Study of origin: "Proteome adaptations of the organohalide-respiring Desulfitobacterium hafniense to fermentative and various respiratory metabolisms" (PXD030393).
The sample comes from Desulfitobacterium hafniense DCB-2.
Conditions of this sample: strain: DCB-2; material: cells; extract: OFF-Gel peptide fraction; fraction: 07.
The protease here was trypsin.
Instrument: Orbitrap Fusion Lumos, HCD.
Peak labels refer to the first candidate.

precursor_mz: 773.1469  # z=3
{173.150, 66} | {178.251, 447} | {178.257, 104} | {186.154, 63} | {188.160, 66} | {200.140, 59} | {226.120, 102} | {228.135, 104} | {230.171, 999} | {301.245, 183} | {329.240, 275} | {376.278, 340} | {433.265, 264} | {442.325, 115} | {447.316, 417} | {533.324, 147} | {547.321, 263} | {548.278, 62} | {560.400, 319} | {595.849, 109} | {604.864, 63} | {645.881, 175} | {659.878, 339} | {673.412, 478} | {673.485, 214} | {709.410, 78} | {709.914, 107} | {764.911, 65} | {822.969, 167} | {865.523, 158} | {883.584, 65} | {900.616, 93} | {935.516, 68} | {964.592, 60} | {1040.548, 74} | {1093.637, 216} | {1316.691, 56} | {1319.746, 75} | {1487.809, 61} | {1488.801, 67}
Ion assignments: 200.140 -> internal QV-CO, 226.120 -> internal PQ, 228.135 -> internal QV, 230.171 -> whole tag, 376.278 -> y1, 433.265 -> b3++, 447.316 -> y2, 547.321 -> b5++, 560.400 -> y3, 595.849 -> b6++, 659.878 -> b7++, 673.485 -> y4, 709.410 -> b8++, 709.914 -> b8++ M+1, 822.969 -> b10++, 865.523 -> b3, 883.584 -> y6-NH3, 900.616 -> y6, 964.592 -> b4, 1093.637 -> b5
Peptide matches:
* [TMT6plex]-YK[TMT6plex]DVEPQVQVILAK[TMT6plex] - confident
Modified residues: a TMT 6/10/11-plex tag on the N-terminus, a TMT 6/10/11-plex tag on K2 and a TMT 6/10/11-plex tag on K14
Theoretical neutral mass: 2316.4026 Da
Mass error: +7.0 ppm
Matched intensity: 62%
Backbone bonds with an ion: 10 of 13